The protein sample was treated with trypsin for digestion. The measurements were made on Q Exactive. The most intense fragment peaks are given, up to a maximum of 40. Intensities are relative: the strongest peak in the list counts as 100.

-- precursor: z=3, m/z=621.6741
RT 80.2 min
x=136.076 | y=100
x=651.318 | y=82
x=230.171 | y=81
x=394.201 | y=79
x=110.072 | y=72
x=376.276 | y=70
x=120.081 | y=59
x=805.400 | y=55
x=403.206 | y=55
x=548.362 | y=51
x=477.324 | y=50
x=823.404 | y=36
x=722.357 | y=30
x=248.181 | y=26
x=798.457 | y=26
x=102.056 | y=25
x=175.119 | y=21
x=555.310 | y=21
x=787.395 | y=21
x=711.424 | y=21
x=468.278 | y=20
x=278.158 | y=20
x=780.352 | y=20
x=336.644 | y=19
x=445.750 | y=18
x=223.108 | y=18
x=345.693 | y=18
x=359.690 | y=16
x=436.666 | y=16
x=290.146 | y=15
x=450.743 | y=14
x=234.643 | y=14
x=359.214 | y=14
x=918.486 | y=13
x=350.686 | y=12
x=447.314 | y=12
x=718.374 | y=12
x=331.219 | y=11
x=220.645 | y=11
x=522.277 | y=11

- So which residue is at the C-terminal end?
  Lysine (K)

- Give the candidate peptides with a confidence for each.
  {"(tmt)-THSYSIFSYATK(tmt)": "confident, 99%"}

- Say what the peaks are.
  110.07  immonium H
120.08  immonium F
136.08  immonium Y
230.17  intact tag
234.64  b2++
278.16  b3++
331.22  b1
350.69  b4-H2O++
359.69  b4++
376.28  y1
394.20  b5-H2O++
403.21  b5++
450.74  b6-H2O++
468.28  b2
477.32  y2
548.36  y3
555.31  b3
711.42  y4
718.37  b4
787.40  b5-H2O
798.46  y5
805.40  b5
918.49  b6